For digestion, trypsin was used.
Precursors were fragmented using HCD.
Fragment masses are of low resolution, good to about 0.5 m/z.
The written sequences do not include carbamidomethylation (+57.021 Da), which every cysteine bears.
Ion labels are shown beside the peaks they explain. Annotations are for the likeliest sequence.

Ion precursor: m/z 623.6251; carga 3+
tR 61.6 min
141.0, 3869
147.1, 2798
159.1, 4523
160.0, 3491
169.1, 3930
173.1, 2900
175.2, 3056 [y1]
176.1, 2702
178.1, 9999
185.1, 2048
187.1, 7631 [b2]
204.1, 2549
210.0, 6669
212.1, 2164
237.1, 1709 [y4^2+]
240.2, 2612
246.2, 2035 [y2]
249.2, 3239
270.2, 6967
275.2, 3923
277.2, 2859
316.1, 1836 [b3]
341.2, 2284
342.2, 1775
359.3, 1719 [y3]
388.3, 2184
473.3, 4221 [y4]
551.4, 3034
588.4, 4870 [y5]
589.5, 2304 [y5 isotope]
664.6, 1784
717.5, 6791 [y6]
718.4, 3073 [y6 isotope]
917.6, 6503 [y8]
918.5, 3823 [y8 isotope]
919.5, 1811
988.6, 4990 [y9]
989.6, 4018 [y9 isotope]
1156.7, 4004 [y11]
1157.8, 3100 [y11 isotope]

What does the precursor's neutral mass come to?
Taking the proton mass 1.00728 off the m/z and then multiplying by 3 gives 1867.853 Da.

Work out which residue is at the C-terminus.
Arginine, symbol R.

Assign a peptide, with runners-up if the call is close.
GEEGAPGDPAASLEDNLAR 0.99

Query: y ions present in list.
y1, y2, y3, y4, y5, y6, y8, y9 and y11.

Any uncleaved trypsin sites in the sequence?
No site was missed.

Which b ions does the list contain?
b2 and b3.

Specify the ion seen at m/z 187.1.
Assignment for m/z 187.1: b2, i.e. the first 2 residues (GE), charge 1+.